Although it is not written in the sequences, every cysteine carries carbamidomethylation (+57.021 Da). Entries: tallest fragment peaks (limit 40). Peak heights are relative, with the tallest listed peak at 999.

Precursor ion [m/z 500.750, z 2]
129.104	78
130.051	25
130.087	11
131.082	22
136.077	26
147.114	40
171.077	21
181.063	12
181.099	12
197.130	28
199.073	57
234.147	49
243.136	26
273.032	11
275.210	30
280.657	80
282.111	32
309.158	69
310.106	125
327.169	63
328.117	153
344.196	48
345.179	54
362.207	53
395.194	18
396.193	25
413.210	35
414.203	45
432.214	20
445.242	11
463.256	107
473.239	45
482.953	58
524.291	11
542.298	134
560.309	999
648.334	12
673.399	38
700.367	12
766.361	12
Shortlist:
1) [Gln->pyro-Glu]-QSELPTQSK, 0.90
Modified residues: cyclisation to pyroglutamate on the N-terminus
Calculated mass: 999.4873 Da
Explained intensity: 84%
Cleavages seen: 8 of 8
Protein match: CCR4-NOT transcription complex subunit 11 (CNOT11, Q9UKZ1)
Taxon: Homo sapiens
Fragment ions:
129.104	78 <y1-18>
130.051	25 <?>
130.087	11 <y1-17>
131.082	22 <?>
136.077	26 <?>
147.114	40 <y1>
171.077	21 <a2>
181.063	12 <b2-18>
181.099	12 <?>
197.130	28 <?>
199.073	57 <b2>
234.147	49 <y2>
243.136	26 <internal EL>
273.032	11 <?>
275.210	30 <?>
280.657	80 <y5^2+>
282.111	32 <?>
309.158	69 <internal PTQ-18>
310.106	125 <b3-18>
327.169	63 <internal PTQ>
328.117	153 <b3>
344.196	48 <y3-18>
345.179	54 <y3-17>
362.207	53 <y3>
395.194	18 <?>
396.193	25 <?>
413.210	35 <?>
414.203	45 <internal PTQS>
432.214	20 <?>
445.242	11 <y8^2+>
463.256	107 <y4>
473.239	45 <?>
482.953	58 <?>
524.291	11 <?>
542.298	134 <y5-18>
560.309	999 <y5>
648.334	12 <?>
673.399	38 <y6>
700.367	12 <?>
766.361	12 <?>

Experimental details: Sample from Homo sapiens. The sample was digested using trypsin. Fragmentation: HCD.